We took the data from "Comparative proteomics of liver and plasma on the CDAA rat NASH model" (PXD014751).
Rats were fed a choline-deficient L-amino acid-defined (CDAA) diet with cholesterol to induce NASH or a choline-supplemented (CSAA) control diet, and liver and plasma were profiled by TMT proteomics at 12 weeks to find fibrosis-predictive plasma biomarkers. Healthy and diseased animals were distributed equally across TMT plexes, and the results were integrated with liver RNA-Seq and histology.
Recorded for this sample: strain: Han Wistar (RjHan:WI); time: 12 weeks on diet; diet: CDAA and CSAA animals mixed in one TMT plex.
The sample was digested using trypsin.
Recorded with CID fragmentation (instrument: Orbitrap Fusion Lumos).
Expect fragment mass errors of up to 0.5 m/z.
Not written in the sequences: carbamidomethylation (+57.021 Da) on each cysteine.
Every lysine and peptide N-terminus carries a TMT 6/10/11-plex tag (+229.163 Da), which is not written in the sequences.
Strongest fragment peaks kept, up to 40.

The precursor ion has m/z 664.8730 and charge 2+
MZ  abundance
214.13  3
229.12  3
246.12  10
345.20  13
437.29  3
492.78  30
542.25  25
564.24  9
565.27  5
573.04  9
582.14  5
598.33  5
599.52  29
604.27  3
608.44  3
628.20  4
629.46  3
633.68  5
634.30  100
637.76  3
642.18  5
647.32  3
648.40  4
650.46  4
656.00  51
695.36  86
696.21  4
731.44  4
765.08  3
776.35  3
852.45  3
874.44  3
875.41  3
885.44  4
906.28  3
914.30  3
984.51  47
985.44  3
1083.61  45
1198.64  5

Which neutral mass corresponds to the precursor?
With 1.00728 as the proton mass, (m/z − 1.00728) × 2 = 1327.731 Da.

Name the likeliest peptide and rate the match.
- EAGFPPGVVNI	99%

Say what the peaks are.
y2-NH3 (229.12); y2 (246.12); y3 (345.20); y6 (598.33); b4 (634.30); prec-H2O^2 (656.00); y7 (695.36); y7 isotope (696.21); b5 (731.44); b7 (885.44); b8 (984.51); b8 isotope (985.44); b9 (1083.61)

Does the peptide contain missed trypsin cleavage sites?
None.

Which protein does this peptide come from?
Aldehyde dehydrogenase 1A1 (Aldh1a1, P51647), residues 211 to 221; the same sequence is also encoded elsewhere (other genes: 3).

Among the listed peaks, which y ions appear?
y2, y3, y6 and y7.